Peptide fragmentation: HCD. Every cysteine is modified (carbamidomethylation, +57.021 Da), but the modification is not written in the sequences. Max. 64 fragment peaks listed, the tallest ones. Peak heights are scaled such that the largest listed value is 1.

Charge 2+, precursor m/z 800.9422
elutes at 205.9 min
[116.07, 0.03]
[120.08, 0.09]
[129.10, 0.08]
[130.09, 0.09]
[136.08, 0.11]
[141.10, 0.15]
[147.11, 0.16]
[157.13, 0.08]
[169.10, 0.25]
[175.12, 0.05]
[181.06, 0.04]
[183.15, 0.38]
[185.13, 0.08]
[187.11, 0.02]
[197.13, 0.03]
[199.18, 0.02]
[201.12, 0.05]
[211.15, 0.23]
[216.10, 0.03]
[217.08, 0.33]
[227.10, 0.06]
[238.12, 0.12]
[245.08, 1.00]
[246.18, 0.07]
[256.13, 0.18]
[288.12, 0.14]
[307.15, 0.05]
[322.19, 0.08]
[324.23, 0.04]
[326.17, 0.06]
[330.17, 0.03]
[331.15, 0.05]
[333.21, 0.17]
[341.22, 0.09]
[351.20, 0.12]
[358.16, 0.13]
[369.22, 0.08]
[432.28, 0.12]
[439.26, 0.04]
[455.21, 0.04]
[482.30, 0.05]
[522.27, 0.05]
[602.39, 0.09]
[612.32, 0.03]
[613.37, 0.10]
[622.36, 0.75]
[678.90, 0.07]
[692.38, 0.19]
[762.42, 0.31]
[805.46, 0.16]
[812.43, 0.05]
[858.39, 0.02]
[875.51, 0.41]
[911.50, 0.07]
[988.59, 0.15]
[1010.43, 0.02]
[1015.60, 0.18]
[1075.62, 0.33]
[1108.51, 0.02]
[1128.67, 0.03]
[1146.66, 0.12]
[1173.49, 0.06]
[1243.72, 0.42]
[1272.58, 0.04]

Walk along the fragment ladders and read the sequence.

The neutral mass of the precursor (m/z 800.9422, 2+) is 1599.870 Da.

y series (read from the C-terminus; start 19.018, water plus a proton):
y1 147.11: +128.09 = K
y2 246.18: +99.07 = V
y3 333.21: +87.03 = S
y4 432.28: +99.07 = V
y6 602.39: +170.11 = a gap, perhaps A + V, or G + L/I
y7 762.42: +160.03 = C(+57.02)
y8 875.51: +113.09 = L/I
y9 988.59: +113.08 = L/I
y10 1075.62: +87.03 = S
y11 1146.66: +71.04 = A
y12 1243.72: +97.06 = P
Step from the last y ion to MH+: 357.16 = residues not identified by this step

With a proton (1.007) as the starting point, the b ladder from the N-terminus reads:
b2 245.08: +244.07 = a gap, perhaps D + E, or M(+15.99) + P
b3 358.16: +113.08 = L/I
b4 455.21: +97.05 = P

From these steps alone: [244.07]LPASLLC[170.11]VSVK. L is written for L/I.

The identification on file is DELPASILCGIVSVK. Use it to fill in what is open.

DE weighs 244.070, for the gap of 244.07.
GI weighs 170.106, for the gap of 170.11.
Total: 1599.854 Da calculated, 1599.870 Da from the precursor.

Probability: 99%
Ion assignments: y1-H2O = 129.10 | y1-NH3 = 130.09 | internal-PA-CO = 141.10 | y1 = 147.11 | internal-PA = 169.10 | internal-LP-CO = 183.15 | internal-VS = 187.11 | internal-SI = 201.12 | internal-LP = 211.15 | a2 = 217.08 | internal-PAS-H2O = 238.12 | b2 = 245.08 | y2 = 246.18 | internal-PAS = 256.13 | a3 = 330.17 | internal-LCG = 331.15 | y3 = 333.21 | b3 = 358.16 | internal-LPAS = 369.22 | y4 = 432.28 | b4 = 455.21 | internal-PASIL = 482.30 | y6 = 602.39 | y12++ = 622.36 | y13++ = 678.90 | y7 = 762.42 | y8 = 875.51 | y9 = 988.59 | y10 = 1075.62 | y11 = 1146.66 | y12 = 1243.72